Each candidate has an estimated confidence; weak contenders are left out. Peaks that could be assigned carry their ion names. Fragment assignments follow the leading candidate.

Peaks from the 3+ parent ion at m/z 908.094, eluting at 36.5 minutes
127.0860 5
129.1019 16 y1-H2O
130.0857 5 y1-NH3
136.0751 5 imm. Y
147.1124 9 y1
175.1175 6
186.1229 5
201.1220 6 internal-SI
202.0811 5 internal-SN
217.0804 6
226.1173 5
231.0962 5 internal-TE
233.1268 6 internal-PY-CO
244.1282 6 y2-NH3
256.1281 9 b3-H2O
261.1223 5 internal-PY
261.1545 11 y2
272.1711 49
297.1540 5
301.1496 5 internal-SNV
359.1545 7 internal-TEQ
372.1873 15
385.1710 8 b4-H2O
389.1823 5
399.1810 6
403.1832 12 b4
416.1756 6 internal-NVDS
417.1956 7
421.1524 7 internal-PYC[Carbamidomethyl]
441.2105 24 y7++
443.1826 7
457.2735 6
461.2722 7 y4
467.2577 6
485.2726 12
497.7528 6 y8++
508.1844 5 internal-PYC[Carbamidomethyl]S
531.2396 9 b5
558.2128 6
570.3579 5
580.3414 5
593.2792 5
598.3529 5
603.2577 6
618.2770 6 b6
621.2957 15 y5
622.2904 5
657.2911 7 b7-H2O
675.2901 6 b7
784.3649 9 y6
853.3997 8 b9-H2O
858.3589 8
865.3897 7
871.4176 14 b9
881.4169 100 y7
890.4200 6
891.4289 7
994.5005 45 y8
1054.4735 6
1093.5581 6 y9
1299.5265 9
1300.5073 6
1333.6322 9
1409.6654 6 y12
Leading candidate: ATTEQSGPVGGDNVDSNVLPYC[Carbamidomethyl]SINK, confident, 99%
Molecular formula: C113H180N32O44S; Bonds covered: 14 of 25; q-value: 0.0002

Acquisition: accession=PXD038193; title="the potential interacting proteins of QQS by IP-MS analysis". Species: Arabidopsis thaliana. Anthers at flower stages 12-15 were collected; proteins were immunoprecipitated via the FLAG or GFP tag and analysed by LC-MS/MS on an LTQ instrument. Recorded for this sample: material: anthers; time: flower stage 12-15; genotype: QQS overexpression (35S:QQS-GFP); extract: anti-GFP immunoprecipitation. Enzyme: trypsin. Fragmentation: HCD; instrument: LTQ.